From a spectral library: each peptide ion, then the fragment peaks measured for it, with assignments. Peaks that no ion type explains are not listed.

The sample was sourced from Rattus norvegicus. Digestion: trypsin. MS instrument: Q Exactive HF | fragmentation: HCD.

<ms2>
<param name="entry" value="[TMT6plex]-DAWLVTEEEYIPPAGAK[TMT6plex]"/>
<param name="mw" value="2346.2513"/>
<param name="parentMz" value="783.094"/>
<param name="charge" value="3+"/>
<Mz>102.055 136.076 213.087 230.170 231.098 241.081 259.092 336.716 342.130 345.199 360.139 376.277 385.242 447.315 489.186 504.339 575.372 602.313 672.426 715.402 769.479 814.472 864.483 882.555 897.493 915.515 1044.571 1173.589 1302.646 1465.712</Mz>
<y>9 40 4 16 4 5 13 15 4 4 13 20 73 4 6 9 11 9 20 25 100 38 10 3 4 12 9 6 22 13</y>
<ion>"immonium E" "immonium Y" "internal-TE-H2O" "cleaved tag" "internal-TE" "internal-EE-H2O" "internal-EE" "y5++" "internal-TEE-H2O" "b1" "internal-TEE" "y1" "y6++" "y2" "internal-TEEE" "y3" "y4" "b3" "y5" "b4" "y6" "b5" "y14-H2O++" "y7" "b6-H2O" "b6" "b7" "b8" "b9" "b10"</ion>
</ms2>
Confidence: 0.99

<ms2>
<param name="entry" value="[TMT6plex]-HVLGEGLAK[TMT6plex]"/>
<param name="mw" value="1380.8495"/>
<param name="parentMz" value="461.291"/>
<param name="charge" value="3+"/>
<Mz>102.055 110.072 143.118 171.113 184.118 187.072 230.171 233.653 244.093 290.194 318.706 339.236 357.177 367.229 376.276 383.228 402.736 411.737 438.304 447.314 466.298 579.383 617.420 747.436 765.441 785.468 803.481 822.468</Mz>
<y>13 51 16 8 3 12 45 6 16 4 11 6 4 64 80 8 2 18 6 100 52 24 23 3 12 2 11 25</y>
<ion>"immonium E" "immonium H" "internal-LG-CO" "internal-LG" "b1++" "internal-GE" "cleaved tag" "b2++" "internal-GEG" "b3++" "b4++" "a1" "internal-LGEG" "b1" "y1" "b5++" "b6-H2O++" "b6++" "a2" "y2" "b2" "b3" "y4" "b5-H2O" "b5" "y6-H2O" "y6" "b6"</ion>
</ms2>
Confidence: 0.99

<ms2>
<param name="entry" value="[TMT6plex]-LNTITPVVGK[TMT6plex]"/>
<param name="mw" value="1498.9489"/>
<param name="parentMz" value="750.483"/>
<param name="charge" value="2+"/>
<Mz>230.171 315.260 343.255 376.276 433.298 457.299 530.350 532.368 558.343 671.432 728.489 741.971 755.453 772.477 829.536 942.610 1043.662 1067.667 1157.715</Mz>
<y>100 13 26 48 28 13 7 14 23 24 54 13 6 26 26 8 5 6 11</y>
<ion>"cleaved tag" "a1" "b1" "y1" "y2" "b2" "a3" "y3" "b3" "b4" "y5" "prec-NH3++" "b5-NH3" "b5" "y6" "y7" "y8" "b8" "y9"</ion>
</ms2>
Confidence: 0.99